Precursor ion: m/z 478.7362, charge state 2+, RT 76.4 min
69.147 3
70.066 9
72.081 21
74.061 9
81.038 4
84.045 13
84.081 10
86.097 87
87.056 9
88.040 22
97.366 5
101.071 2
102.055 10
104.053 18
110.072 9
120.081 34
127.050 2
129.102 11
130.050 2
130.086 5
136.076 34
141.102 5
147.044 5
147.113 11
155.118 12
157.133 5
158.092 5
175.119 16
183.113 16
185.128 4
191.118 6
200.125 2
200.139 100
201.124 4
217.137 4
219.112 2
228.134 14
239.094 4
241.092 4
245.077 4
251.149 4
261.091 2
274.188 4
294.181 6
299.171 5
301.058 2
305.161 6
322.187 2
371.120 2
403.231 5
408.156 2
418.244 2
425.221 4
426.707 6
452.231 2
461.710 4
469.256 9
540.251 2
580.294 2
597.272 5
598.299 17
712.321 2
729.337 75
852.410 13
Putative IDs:
#1 NIMEFFR - 99%
PTMs: none
Share of listed intensity explained: 58%
Bonds covered: 5 of 6
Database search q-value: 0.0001
Source protein: GTP 3',8-cyclase (moaA, A1B4A2)
Location: 88-94
Protein's organism: Paracoccus denitrificans
Peak assignments: 84.045 imm E-H2O; 86.097 imm L/I; 87.056 a1+; 102.055 imm E; 104.053 imm M; 120.081 imm F; 158.092 y1-NH3+; 175.119 y1+; 200.139 a2+; 228.134 b2+; 261.091 ME internal; 305.161 y2-NH3+; 322.187 y2+; 408.156 MEF internal; 452.231 y3-NH3+; 469.256 y3+; 598.299 y4+; 729.337 y5+

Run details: The sample was sourced from Paracoccus denitrificans SD1. Cell pellets lysed in detergent with heat and sonication, reduced (TCEP), alkylated (iodoacetamide), SP3 cleanup and tryptic digest, C18 desalting; nanoLC C18 reversed-phase, Orbitrap, data-independent acquisition. Experimental condition: material: cells. Protease for the digest: trypsin. Peptides were fragmented with HCD and the spectra were recorded on Orbitrap Exploris 480.